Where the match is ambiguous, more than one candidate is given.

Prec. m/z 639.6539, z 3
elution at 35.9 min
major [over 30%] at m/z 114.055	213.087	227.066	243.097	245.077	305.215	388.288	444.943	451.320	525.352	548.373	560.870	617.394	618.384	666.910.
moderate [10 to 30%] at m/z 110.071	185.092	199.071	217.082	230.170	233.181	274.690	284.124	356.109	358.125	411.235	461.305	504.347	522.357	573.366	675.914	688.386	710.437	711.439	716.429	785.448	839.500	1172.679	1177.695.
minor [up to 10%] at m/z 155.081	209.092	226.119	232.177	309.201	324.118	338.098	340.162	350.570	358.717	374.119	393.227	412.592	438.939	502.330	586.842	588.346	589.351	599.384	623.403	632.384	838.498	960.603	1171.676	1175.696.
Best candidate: (ac)-AEDEPDAK(tmtpro)S(ph)PK(tmtpro)
Confidence: confident, 99%
Alternatives: none
Precursor error: -1.4 ppm
Backbone bonds with an ion: 5 of 10
From protein: DNA-binding protein RFX5 (RFX5, P48382)
Residues: 2-12
Protein's organism: Homo sapiens
Precursor neutral mass: 1915.940 Da
Assignments:
- 114.055: b1
- 243.097: b2
- 274.690: y2^2
- 284.124: PDA internal
- 305.215: tag ion
- 309.201: y3-H3PO4^2
- 356.109: EDE-H2O internal
- 358.125: b3
- 374.119: EDE internal
- 451.320: y1
- 525.352: y4-H3PO4^2
- 548.373: y2
- 560.870: y5-H3PO4^2
- 617.394: y3-H3PO4
- 618.384: y6-H3PO4^2
- 666.910: y7-H3PO4^2
- 716.429: PDAK(tmtpro) internal

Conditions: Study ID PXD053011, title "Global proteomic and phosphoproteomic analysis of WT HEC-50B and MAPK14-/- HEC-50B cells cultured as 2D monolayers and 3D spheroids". Sample species: Homo sapiens. Experimental condition: strain: HEC-50B; material: cells; time: 12 days culture; extract: phosphopeptides (Fe-NTA enrichment); mixed conditions: wild type and MAPK14 knockout, 2D monolayer and 3D spheroid; fraction: 4. Protein cleavage by trypsin. Mass spectrometer: Orbitrap Exploris 480. Fragmentation method: HCD.